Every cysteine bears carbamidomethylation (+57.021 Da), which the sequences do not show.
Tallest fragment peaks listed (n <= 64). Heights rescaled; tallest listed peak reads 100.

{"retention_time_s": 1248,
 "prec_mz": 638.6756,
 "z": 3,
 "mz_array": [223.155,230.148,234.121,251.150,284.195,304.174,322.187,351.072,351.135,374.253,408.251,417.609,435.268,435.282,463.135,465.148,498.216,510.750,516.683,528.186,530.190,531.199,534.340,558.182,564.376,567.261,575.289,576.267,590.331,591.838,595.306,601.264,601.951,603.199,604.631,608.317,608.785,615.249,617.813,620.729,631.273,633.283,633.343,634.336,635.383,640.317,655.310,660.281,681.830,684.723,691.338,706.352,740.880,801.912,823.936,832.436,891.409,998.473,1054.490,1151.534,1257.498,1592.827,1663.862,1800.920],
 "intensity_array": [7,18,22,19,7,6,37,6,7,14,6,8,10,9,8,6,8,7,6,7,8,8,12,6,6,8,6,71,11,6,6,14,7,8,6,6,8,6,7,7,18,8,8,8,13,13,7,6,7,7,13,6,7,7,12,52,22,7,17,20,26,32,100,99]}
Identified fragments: 374.25 = y3 +AKR | 590.33 = y5 +SE | 891.41 = y8 +GED | 1054.49 = y9 +Y | 1151.53 = y10 +P | 576.27 = y10^2+ | 640.32 = y11^2+ +K | 1592.83 = y14 +IVT | 1663.86 = y15 +A | 832.44 = y15^2+ | 1800.92 = y16 +H | 251.15 = b2 +LH | 322.19 = b3 +A | 435.27 = b4 +I | 534.34 = b5 +V | 635.38 = b6 +T | 706.35 = b13^2+ | 567.26 = y10-18^2+ | 681.83 = y12-18^2+ | 823.94 = y15-17^2+ | 304.17 = b3-18 | 223.16 = a2 | 230.15 = TK internal | 284.20 = AIV internal
Interpretation: LHAIVTKPYGEDSEAKR (confident, 99%)
PTMs: none
Chemical formula: C84H136N24O27
Calculated monoisotopic mass: 1913.0007 Da
Mass error: +2.2 ppm
Cleavages seen: 12 of 16
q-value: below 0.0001

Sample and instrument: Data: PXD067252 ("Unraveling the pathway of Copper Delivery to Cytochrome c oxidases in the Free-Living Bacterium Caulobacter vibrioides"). The biological source of the sample is Caulobacter vibrioides NA1000. Sample conditions: strain: NA1000; material: whole cells. enzyme=trypsin. The instrument in this experiment was timsTOF Pro.